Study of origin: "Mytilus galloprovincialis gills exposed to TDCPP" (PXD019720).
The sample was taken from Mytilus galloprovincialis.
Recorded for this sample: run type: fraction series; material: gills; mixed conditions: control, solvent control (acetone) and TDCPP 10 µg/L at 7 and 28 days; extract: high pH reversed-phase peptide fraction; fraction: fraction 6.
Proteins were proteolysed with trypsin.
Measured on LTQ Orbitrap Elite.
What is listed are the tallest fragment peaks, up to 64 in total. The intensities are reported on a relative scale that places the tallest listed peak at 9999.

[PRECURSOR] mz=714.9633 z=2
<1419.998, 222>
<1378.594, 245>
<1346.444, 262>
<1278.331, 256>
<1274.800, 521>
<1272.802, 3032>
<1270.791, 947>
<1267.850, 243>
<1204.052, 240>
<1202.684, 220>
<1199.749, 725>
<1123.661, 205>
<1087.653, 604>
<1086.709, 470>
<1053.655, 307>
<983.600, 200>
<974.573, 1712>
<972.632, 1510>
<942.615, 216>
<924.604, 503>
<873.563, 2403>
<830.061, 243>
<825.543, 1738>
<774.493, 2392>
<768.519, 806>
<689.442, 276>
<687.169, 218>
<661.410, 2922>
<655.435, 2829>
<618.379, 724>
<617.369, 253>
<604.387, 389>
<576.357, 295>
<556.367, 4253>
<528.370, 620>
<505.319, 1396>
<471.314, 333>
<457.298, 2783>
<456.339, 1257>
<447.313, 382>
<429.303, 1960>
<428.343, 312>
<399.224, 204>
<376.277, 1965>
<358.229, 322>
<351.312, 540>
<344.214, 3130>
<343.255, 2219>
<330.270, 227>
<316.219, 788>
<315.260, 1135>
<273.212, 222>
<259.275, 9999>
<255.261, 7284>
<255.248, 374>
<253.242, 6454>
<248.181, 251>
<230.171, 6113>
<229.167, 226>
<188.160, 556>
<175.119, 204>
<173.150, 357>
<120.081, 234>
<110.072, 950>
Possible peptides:
* [+229.1629]-NIVVLGVEK[+229.1629] | confident, 99%
Molecular formula: C60[13C]8H119N13[15N]2O17; Calculated monoisotopic mass: 1427.9117 Da; Precursor mass error: +0.2 ppm; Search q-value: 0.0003; Observed mass: 1427.912 Da; Order taken from the database: none
Annotation:
230.171 tag ion
316.219 a1
344.214 b1
376.277 y1
399.224 internal LGVE
429.303 a2
457.298 b2
505.319 y2
528.370 a3
556.367 b3
604.387 y3
655.435 b4
661.410 y4
768.519 b5
774.493 y5
825.543 b6
873.563 y6
924.604 b7
972.632 y7
1053.655 b8